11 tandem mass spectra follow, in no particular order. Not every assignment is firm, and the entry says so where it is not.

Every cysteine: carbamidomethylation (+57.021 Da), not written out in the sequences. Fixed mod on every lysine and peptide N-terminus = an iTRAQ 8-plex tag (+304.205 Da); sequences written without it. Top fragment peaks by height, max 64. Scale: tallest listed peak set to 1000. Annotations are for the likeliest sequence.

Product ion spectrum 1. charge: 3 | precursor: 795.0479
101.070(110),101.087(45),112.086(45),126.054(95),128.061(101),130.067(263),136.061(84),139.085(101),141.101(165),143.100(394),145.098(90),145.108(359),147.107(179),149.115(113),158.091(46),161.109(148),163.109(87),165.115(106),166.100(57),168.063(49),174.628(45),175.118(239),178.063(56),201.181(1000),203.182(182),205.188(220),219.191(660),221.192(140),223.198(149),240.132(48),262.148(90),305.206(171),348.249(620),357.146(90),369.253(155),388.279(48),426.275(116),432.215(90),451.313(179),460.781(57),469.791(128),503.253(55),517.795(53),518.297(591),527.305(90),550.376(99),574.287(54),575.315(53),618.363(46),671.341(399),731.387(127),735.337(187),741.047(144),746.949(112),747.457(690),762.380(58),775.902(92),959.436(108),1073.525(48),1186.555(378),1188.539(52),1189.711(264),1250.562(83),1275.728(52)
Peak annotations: [(175.118, "y(1) +R"), (262.148, "y(2) +S"), (735.337, "y(7)"), (1250.562, "y(12)"), (369.253, "b(1)++ +K"), (426.275, "b(2)++ +N"), (158.091, "y(1)-NH3"), (432.215, "y(4)-CH4SO"), (503.253, "y(5)-CH4SO"), (574.287, "y(6)-CH4SO"), (671.341, "y(7)-CH4SO"), (1186.555, "y(12)-CH4SO"), (460.781, "b(3)-H3PO4++"), (518.297, "b(4)-H3PO4++"), (575.315, "b(6)-H3PO4++"), (775.902, "b(9)-H3PO4++"), (762.380, "precursor-H3PO4+++"), (101.070, "Imm-Q"), (112.086, "Imm-R-NH3")]
What it could be:
  KNS(ph)N(deam)GGLCQPAAM(ox)SSR - possible, 50%

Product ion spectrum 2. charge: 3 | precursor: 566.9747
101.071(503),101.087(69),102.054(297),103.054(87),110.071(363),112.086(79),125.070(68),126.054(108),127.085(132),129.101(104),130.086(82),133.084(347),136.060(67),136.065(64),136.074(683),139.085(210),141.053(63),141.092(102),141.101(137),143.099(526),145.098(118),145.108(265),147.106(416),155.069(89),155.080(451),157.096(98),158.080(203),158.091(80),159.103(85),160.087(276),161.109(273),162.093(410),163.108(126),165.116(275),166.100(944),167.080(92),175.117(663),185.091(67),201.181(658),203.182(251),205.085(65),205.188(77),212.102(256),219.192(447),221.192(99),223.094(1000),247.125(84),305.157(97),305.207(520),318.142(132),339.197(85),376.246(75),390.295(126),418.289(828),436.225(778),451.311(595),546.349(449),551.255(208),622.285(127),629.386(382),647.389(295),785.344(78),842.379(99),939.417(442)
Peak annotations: [(175.117, "y(1) +R"), (436.225, "y(3) +NF"), (551.255, "y(4) +N(deam)"), (622.285, "y(5) +A"), (785.344, "y(6) +Y"), (842.379, "y(7) +G"), (939.417, "y(8) +P"), (418.289, "b(1) +I"), (546.349, "b(2) +Q"), (647.389, "b(3) +T"), (158.091, "y(1)-NH3"), (305.157, "y(2)-NH3"), (629.386, "b(3)-H2O"), (390.295, "a(1)"), (318.142, "int. PGY"), (101.071, "Imm-Q"), (112.086, "Imm-R-NH3"), (136.074, "Imm-Y"), (305.207, "cleaved tag")]
What it could be:
  IQTIPGYAN(deam)NFR - confident, 98%
Elemental formula: C70[13C]7H119N20[15N]O22
Share of listed intensity explained: 38%
Species: Drosophila melanogaster

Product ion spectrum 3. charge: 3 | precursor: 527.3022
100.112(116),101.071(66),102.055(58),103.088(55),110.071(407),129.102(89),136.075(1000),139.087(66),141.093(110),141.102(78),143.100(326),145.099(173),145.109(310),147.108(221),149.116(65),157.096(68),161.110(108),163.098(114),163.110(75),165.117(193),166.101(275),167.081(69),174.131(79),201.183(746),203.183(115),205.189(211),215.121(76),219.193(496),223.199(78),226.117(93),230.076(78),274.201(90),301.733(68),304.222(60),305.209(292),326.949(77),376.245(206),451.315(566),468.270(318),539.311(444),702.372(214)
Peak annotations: [(451.315, "y(1) +K"), (468.270, "b(1) +Y"), (539.311, "b(2) +A"), (702.372, "b(3) +Y"), (136.075, "Imm-Y")]
What it could be:
  YAYVN(deam)NVK - possible, 60%
  YAYVNN(deam)VK - unlikely, 15%
  YAYVNNVK as its M+1 isotope - unlikely, 15%

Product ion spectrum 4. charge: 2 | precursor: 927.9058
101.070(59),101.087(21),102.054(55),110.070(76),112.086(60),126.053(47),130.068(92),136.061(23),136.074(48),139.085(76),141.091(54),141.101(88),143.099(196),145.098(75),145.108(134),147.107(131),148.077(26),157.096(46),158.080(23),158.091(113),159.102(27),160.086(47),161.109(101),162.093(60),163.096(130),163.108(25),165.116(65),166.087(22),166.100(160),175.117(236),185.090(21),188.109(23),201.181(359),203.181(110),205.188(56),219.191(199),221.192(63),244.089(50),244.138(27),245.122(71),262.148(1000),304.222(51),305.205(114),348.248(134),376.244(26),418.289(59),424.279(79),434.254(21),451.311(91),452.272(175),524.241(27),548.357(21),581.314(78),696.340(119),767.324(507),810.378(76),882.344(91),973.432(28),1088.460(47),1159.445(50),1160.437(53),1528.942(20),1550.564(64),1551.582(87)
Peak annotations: [(175.117, "y(1) +R"), (262.148, "y(2) +S"), (524.241, "y(4) +FD"), (767.324, "y(7) +GGE"), (882.344, "y(8) +N(deam)"), (1159.445, "y(10) +NY"), (452.272, "b(1) +F"), (581.314, "b(2) +E"), (696.340, "b(3) +D"), (810.378, "b(4) +N"), (973.432, "b(5) +Y"), (1088.460, "b(6) +N(deam)"), (158.091, "y(1)-NH3"), (244.138, "y(2)-H2O"), (245.122, "y(2)-NH3"), (424.279, "a(1)"), (244.089, "int. GGE"), (102.054, "Imm-E"), (112.086, "Imm-R-NH3"), (136.074, "Imm-Y")]
What it could be:
  FEDNYN(deam)GGEFDSR - probable, 90%
Elemental formula: C73[13C]7H111N20[15N]O30
Share of listed intensity explained: 47%

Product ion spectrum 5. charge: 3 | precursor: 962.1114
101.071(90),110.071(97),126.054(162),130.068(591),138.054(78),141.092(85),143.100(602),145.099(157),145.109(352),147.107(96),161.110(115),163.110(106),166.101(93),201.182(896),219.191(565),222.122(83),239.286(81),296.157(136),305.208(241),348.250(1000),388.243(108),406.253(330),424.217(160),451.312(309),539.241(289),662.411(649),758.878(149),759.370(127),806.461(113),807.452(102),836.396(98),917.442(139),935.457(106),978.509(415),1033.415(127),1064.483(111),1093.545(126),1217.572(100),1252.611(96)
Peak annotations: [(451.312, "y(1) +K"), (662.411, "y(3) +PN"), (806.461, "y(5) +GS"), (978.509, "y(7) +GD"), (1093.545, "y(8) +N(deam)"), (758.878, "y(12)++"), (406.253, "b(1) +T"), (1033.415, "b(7)"), (917.442, "y(15)-H2O++"), (836.396, "b(6)-H3PO4"), (935.457, "b(7)-H3PO4"), (296.157, "int. TPP"), (424.217, "int. PPTQ"), (539.241, "int. PPTQN(deam)"), (101.071, "Imm-Q"), (305.208, "cleaved tag")]
What it could be:
  TS(ph)SCGGVFSTPPTQN(deam)GDGSPNK - probable, 90%
Elemental formula: C103[13C]14H187N32[15N]2O46PS
Share of listed intensity explained: 37%
Species: Drosophila melanogaster

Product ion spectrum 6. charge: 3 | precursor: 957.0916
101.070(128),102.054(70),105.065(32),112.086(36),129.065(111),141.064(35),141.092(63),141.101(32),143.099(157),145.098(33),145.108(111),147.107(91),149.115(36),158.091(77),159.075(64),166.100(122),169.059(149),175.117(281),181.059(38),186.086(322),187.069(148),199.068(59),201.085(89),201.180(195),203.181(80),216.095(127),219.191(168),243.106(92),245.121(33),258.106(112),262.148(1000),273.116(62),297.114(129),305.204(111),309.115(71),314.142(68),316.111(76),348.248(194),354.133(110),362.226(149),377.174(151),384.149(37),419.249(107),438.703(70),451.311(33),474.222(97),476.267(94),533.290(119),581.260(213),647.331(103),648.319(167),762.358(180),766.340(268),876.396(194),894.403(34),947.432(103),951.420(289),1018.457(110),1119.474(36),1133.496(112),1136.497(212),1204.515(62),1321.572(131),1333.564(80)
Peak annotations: [(175.117, "y(1) +R"), (262.148, "y(2) +S"), (377.174, "y(3) +D"), (581.260, "y(5) +GF"), (766.340, "y(7) +GQ"), (894.403, "y(8) +Q"), (951.420, "y(9) +G"), (1136.497, "y(11) +GQ"), (1321.572, "y(13) +GQ"), (362.226, "b(1) +G"), (419.249, "b(2) +G"), (476.267, "b(3) +G"), (533.290, "b(4) +G"), (648.319, "b(5) +N(deam)"), (762.358, "b(6) +N"), (876.396, "b(7) +N"), (947.432, "b(8) +A"), (1133.496, "b(10) +AD"), (1333.564, "b(12) +AE"), (158.091, "y(1)-NH3"), (245.121, "y(2)-NH3"), (1119.474, "y(11)-NH3"), (159.075, "int. AD-CO"), (186.086, "int. NA"), (187.069, "int. AD"), (201.085, "int. AE"), (216.095, "int. SQ"), (243.106, "int. GQG"), (258.106, "int. AAD"), (273.116, "int. SQG"), (314.142, "int. QGQ"), (316.111, "int. DAE"), (101.070, "Imm-Q"), (102.054, "Imm-E"), (112.086, "Imm-R-NH3")]
What it could be:
  GGGGN(deam)NNAADAESQGQGQGQGQGFDSR - possible, 60%
  GGGGNN(deam)NAADAESQGQGQGQGQGFDSR - possible, 40%

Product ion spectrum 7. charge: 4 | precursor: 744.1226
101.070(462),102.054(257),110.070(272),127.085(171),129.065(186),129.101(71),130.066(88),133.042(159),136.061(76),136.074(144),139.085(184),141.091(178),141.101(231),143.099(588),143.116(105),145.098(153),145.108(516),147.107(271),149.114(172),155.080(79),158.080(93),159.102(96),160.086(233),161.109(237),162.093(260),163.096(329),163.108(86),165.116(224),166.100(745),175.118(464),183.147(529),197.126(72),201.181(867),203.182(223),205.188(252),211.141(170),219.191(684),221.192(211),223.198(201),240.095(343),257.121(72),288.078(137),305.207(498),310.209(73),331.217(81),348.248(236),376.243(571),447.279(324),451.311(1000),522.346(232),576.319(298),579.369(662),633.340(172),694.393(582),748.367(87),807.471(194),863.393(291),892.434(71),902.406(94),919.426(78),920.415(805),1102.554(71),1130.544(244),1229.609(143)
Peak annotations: [(451.311, "y(1) +K"), (522.346, "y(2) +A"), (579.369, "y(3) +G"), (694.393, "y(4) +D"), (807.471, "y(5) +L"), (376.243, "b(1) +A"), (447.279, "b(2) +A"), (576.319, "b(3) +E"), (633.340, "b(4) +G"), (748.367, "b(5) +N(deam)"), (863.393, "b(6) +D"), (920.415, "b(7) +G"), (1130.544, "b(9) +PI"), (1229.609, "b(10) +V"), (902.406, "b(7)-H2O"), (348.248, "a(1)"), (1102.554, "a(9)"), (288.078, "int. GN(deam)D"), (310.209, "int. PIV"), (101.070, "Imm-Q"), (102.054, "Imm-E"), (305.207, "cleaved tag")]
What it could be:
  AAEGN(deam)DGPIVLGQS(ph)SEQQLDGAK - probable, 90%
Elemental formula: C108[13C]14H202N33[15N]2O48P
Share of listed intensity explained: 42%
Species: Drosophila melanogaster

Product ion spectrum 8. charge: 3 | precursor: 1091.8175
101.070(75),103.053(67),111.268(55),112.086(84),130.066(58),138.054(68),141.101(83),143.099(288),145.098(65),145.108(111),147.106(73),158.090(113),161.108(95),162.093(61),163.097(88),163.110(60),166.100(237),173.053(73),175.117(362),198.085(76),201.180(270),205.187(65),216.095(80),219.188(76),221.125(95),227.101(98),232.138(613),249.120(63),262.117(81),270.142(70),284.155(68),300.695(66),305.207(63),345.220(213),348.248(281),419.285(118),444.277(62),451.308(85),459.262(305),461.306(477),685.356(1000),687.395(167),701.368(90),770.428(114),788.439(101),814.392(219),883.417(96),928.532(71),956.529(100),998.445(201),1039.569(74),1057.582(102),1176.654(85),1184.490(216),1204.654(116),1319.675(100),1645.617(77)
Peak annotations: [(175.117, "y(1) +R"), (232.138, "y(2) +G"), (345.220, "y(3) +I"), (459.262, "y(4) +N"), (685.356, "y(6) +PE"), (814.392, "y(7) +E"), (461.306, "b(1) +R"), (687.395, "b(3) +PE"), (788.439, "b(4) +T"), (956.529, "b(6) +PA"), (1057.582, "b(7) +T"), (1204.654, "b(8) +F"), (158.090, "y(1)-NH3"), (883.417, "y(8)-H3PO4"), (998.445, "y(9)-H3PO4"), (1184.490, "y(11)-H3PO4"), (770.428, "b(4)-H2O"), (1039.569, "b(7)-H2O"), (701.368, "b(10)-H2O++"), (1176.654, "a(8)"), (173.053, "int. GD"), (198.085, "int. NT-H2O"), (216.095, "int. NT"), (221.125, "int. TF-CO"), (227.101, "int. PE"), (249.120, "int. TF"), (262.117, "int. FN"), (270.142, "int. TPA"), (112.086, "Imm-R-NH3"), (305.207, "cleaved tag")]
What it could be:
  RPETPATFNTINGDGDGEDS(ph)EPENIGR as its M+1 isotope - confident, 98%
Elemental formula: C125[13C]7H207N39[15N]O55P
Share of listed intensity explained: 66%

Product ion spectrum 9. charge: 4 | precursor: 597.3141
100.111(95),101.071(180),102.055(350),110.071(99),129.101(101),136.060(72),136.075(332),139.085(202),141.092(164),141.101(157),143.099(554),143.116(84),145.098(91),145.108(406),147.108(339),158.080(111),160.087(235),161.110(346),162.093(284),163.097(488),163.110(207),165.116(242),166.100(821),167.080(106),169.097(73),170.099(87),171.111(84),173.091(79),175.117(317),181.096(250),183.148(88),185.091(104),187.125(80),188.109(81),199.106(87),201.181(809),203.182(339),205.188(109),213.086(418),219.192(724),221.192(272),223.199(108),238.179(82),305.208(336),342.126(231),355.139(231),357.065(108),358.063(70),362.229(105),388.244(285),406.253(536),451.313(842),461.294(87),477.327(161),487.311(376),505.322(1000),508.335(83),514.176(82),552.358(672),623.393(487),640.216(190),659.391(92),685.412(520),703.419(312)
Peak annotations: [(451.313, "y(1) +K"), (552.358, "y(2) +T"), (623.393, "y(3) +A"), (406.253, "b(1) +T"), (505.322, "b(2) +V"), (703.419, "b(4) +PT"), (487.311, "b(2)-H2O"), (685.412, "b(4)-H2O"), (477.327, "a(2)"), (342.126, "int. PDE"), (102.055, "Imm-E"), (305.208, "cleaved tag")]
What it could be:
  TVPTIPDEGN(deam)GS(ph)PLATK - likely, 65%
  TVPTIPDEGNGS(ph)PLATK as its M+1 isotope - unlikely, 20%
Species: Drosophila melanogaster

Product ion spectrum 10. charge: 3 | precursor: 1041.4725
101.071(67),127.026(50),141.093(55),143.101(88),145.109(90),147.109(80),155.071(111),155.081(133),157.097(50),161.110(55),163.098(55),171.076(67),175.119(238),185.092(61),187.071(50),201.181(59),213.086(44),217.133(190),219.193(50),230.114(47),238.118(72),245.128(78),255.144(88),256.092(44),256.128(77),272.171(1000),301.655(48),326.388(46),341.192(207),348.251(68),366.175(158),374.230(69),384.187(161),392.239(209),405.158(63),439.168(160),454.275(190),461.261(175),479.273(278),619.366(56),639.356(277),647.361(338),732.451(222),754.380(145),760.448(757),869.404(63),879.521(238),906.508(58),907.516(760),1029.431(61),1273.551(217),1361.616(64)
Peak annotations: [(175.119, "y(1) +R"), (272.171, "y(2) +P"), (439.168, "y(3) +S(ph)"), (392.239, "b(1) +S"), (479.273, "b(2) +S"), (647.361, "b(4) +PA"), (760.448, "b(5) +L"), (907.516, "b(6) +F"), (255.144, "y(2)-NH3"), (341.192, "y(3)-H3PO4"), (454.275, "y(4)-H3PO4"), (639.356, "y(6)-H3PO4"), (754.380, "y(7)-H3PO4"), (869.404, "y(8)-H3PO4"), (1029.431, "y(9)-H3PO4"), (1273.551, "y(11)-H3PO4"), (461.261, "b(2)-H2O"), (619.366, "a(4)"), (732.451, "a(5)"), (879.521, "a(6)"), (155.081, "int. PG"), (157.097, "int. SP-CO"), (185.092, "int. SP"), (187.071, "int. GE"), (217.133, "int. FP-CO"), (230.114, "int. TQ"), (238.118, "int. SPA-H2O"), (245.128, "int. FP"), (256.128, "int. SPA"), (384.187, "int. PGTQ"), (405.158, "int. PFC"), (101.071, "Imm-Q")]
What it could be:
  SSPALFPGTQSGETSPFCDN(deam)GQIS(ph)PR - probable, 90%
Elemental formula: C123[13C]7H201N35[15N]O49PS
Share of listed intensity explained: 83%
Species: Drosophila melanogaster

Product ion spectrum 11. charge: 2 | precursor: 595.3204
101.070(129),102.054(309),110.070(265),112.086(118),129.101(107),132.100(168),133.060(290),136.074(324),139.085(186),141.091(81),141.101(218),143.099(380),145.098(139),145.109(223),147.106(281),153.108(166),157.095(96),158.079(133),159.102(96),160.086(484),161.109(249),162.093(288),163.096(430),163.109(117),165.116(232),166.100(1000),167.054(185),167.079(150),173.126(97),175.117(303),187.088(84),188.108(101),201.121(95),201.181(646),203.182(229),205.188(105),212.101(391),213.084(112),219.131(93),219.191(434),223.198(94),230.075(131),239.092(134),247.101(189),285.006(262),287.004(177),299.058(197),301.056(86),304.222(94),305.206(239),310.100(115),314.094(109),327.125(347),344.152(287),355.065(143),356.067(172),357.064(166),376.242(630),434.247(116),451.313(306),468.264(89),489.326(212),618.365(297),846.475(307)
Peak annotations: [(133.060, "y(1) +N"), (247.101, "y(2) +N"), (344.152, "y(3) +P"), (376.242, "b(1) +A"), (489.326, "b(2) +L"), (618.365, "b(3) +E"), (846.475, "b(5) +LD"), (230.075, "y(2)-NH3"), (327.125, "y(3)-NH3"), (102.054, "Imm-E"), (305.206, "cleaved tag")]
What it could be:
  ALELDPNN - possible, 55%

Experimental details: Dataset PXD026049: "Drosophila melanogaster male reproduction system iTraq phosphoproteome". Derived from Drosophila melanogaster. Male reproductive systems (testis, accessory gland, ejaculatory duct and bulb) dissected; proteins extracted, digested, iTRAQ-labelled, phosphopeptides enriched with TiO2; LC-MS/MS on Q Exactive HF. The enzyme used for digestion was trypsin. Peptides were fragmented with HCD and the spectra were recorded on Q Exactive HF.